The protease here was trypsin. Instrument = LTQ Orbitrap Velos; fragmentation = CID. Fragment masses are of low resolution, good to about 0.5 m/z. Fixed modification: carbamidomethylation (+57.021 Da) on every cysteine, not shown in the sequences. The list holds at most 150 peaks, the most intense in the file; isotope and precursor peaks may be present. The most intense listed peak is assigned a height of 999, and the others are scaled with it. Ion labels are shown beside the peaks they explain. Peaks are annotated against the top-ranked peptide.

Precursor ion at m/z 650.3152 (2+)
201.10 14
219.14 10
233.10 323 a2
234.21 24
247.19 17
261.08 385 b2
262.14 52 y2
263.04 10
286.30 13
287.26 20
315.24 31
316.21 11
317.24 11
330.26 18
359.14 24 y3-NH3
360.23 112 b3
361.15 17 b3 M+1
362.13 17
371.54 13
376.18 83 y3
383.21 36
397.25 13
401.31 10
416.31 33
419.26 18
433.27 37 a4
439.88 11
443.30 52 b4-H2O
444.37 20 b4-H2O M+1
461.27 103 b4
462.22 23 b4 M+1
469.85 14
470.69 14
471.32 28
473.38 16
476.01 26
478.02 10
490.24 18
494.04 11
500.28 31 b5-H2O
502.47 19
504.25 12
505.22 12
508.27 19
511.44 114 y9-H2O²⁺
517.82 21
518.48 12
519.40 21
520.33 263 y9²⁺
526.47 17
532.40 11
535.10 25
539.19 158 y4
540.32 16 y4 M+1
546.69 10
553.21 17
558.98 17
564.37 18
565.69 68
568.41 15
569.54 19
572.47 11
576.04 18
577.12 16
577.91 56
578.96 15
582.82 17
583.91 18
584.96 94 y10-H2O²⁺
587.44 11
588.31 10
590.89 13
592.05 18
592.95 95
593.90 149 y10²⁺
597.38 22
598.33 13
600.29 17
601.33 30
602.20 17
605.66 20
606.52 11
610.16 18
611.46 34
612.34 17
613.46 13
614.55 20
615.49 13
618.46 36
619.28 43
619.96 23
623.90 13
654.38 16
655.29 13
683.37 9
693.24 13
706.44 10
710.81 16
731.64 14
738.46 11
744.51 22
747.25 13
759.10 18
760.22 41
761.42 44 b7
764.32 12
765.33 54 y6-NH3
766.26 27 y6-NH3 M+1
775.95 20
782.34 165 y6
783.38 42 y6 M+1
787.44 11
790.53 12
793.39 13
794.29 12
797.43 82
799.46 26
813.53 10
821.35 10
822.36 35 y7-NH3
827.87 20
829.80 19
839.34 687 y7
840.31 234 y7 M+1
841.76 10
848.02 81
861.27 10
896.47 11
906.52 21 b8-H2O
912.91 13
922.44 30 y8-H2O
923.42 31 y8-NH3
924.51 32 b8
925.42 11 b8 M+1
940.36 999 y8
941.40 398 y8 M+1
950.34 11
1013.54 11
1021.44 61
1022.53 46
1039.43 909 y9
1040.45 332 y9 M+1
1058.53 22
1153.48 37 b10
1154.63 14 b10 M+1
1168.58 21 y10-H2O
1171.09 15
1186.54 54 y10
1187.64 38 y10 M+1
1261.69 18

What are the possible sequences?
#1 IFVTGQDYNDK | 99%

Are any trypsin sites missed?
It has none.

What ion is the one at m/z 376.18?
m/z 376.18 is labelled y3, which refers to the last 3 residues (NDK), charge 1+.

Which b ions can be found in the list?
b2, b3, b4, b7, b8 and b10.

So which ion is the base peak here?
m/z 940.36 represents y8, namely the last 8 residues (TGQDYNDK), charge 1+.